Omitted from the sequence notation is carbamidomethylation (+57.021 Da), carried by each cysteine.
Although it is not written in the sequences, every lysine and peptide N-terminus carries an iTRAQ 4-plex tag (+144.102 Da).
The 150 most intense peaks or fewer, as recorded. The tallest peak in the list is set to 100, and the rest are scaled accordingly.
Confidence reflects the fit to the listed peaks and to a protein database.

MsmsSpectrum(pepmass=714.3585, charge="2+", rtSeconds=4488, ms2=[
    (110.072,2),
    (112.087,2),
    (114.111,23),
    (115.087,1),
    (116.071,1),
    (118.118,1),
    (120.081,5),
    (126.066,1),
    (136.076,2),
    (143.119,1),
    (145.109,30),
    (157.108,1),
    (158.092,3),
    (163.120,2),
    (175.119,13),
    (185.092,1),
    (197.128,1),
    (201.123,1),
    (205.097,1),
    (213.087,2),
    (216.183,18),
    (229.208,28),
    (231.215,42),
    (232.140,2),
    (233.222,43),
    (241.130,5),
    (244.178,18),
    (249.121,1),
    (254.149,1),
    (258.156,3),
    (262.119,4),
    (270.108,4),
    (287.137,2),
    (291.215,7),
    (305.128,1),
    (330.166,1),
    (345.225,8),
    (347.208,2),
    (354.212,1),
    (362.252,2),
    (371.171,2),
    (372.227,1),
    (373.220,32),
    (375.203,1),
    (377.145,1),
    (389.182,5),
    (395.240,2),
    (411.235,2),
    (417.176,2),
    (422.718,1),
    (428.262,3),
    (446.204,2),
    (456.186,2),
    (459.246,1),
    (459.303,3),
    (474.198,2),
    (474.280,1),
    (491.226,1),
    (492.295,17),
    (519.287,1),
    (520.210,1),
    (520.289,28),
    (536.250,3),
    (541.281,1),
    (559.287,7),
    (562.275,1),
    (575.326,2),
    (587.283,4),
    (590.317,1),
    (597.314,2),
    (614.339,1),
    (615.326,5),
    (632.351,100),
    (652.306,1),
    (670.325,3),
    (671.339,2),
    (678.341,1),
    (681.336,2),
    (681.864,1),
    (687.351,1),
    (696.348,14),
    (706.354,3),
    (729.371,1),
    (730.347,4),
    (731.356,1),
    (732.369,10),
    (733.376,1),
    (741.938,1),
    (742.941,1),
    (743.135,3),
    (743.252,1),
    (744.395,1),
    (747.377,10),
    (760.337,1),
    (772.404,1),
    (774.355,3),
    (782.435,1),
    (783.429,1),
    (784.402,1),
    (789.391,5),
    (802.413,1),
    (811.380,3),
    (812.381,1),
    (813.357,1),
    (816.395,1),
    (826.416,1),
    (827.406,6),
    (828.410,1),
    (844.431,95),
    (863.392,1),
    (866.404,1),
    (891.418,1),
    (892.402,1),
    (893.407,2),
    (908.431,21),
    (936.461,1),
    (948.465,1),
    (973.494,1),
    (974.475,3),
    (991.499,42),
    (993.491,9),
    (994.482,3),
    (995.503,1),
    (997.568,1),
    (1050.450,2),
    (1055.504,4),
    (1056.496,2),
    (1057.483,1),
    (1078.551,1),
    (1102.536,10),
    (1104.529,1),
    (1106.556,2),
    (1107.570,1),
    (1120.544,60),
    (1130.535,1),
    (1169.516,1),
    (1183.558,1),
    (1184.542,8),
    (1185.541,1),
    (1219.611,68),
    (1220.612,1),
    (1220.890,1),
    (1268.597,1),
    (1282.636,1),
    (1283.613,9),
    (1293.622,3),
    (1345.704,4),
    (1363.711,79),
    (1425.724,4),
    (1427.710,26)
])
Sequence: VEFPDGFGLM(ox)R
Posterior probability: 0.99
Elemental formula: C62[13C]3H98N15[15N]O18S | Theoretical neutral mass: 1426.7037 Da | Precursor error: -0.9 ppm | Cleavages seen: 9 of 10 | Residues whose order the peaks leave open: G8-L9
Peak labels:
* 175.119 = y1
* 696.348 = y6
* 811.380 = y7
* 908.431 = y8
* 1055.504 = y9
* 1184.542 = y10
* 244.178 = b1
* 373.220 = b2
* 520.289 = b3
* 732.369 = b5
* 789.391 = b6
* 936.461 = b7
* 1106.556 = b9
* 157.108 = y1-H2O
* 158.092 = y1-NH3
* 258.156 = y2-CH4SO
* 305.128 = y2-NH3
* 428.262 = y4-CH4SO
* 575.326 = y5-CH4SO
* 632.351 = y6-CH4SO
* 747.377 = y7-CH4SO
* 844.431 = y8-CH4SO
* 446.204 = y8-NH3++
* 991.499 = y9-CH4SO
* 1120.544 = y10-CH4SO
* 216.183 = a1
* 345.225 = a2
* 492.295 = a3
* 1427.710 = precursor
* 262.119 = internal GFG
* 270.108 = internal PDG
* 375.203 = internal GFGL
* 377.145 = internal DGFG
* 417.176 = internal FPDG
* 474.198 = internal PDGFG
* 587.283 = internal PDGFGL
* 112.087 = Imm-R-NH3
* 120.081 = Imm-F
* 145.109 = cleaved tag
* 114.111 = tag reporter
* 733.376 = b5 isotope
* 812.381 = y7 isotope
* 1185.541 = y10 isotope

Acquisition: The analysed material came from Neisseria gonorrhoeae. The peptides result from digestion with trypsin. The data come from Q Exactive.